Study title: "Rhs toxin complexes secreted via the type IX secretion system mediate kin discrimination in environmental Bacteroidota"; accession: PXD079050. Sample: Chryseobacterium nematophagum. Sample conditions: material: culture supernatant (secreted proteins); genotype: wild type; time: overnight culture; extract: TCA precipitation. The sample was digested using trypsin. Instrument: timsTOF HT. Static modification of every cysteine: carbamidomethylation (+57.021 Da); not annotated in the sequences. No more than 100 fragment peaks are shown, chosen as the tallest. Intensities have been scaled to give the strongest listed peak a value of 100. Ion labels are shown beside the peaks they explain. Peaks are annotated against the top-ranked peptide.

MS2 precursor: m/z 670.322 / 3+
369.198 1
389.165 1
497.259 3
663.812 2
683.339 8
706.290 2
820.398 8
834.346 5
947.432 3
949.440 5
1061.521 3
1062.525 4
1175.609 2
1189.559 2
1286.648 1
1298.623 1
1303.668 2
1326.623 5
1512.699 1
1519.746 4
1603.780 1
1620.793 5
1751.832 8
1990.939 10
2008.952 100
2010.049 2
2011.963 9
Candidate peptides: unknown
Observed mass: 2007.944 Da